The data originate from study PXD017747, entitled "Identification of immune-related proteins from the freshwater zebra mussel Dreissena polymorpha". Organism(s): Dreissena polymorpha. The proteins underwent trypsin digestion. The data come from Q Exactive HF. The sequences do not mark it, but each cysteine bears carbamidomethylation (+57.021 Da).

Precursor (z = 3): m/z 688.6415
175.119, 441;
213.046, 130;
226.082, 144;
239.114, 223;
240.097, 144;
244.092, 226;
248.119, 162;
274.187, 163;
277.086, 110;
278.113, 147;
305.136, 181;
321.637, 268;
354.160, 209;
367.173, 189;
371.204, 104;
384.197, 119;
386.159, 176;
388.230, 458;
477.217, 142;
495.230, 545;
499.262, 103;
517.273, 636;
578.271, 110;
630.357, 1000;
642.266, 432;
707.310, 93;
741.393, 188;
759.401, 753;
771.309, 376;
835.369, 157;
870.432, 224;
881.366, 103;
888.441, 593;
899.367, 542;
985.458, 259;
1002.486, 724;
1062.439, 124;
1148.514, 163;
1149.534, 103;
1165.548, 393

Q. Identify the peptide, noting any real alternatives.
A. HTQQM[+15.9949]EQYNEELENVR
Posterior probability: 99%
Next best: -

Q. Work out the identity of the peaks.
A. 630.36 = y5; 759.40 = y6; 1002.49 = y8; 517.27 = y4; 888.44 = y7; 495.23 = b4; 899.37 = b7; 388.23 = y3; 175.12 = y1; 642.27 = b5; 1165.55 = y9; 771.31 = b6; 321.64 = b5²⁺; 985.46 = y8-NH3; 244.09 = internal NE; 870.43 = y7-H2O; 239.11 = b2; 367.17 = b3; 741.39 = y6-H2O; 386.16 = b6²⁺; 274.19 = y2; 1148.51 = y9-NH3; 248.12 = b4²⁺; 835.37 = b7-CH4SO; 278.11 = internal YN; 226.08 = internal NE-H2O; 477.22 = b4-H2O; 1062.44 = b8; 578.27 = b5-CH4SO; 277.09 = internal M[+15.9949]E; 371.20 = y3-NH3; 499.26 = y4-H2O; 707.31 = b6-CH4SO

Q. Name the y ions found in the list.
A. y1, y2, y3, y4, y5, y6, y7, y8 and y9.

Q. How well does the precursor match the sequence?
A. The error is +0.6 ppm relative to the theoretical m/z of 688.6411.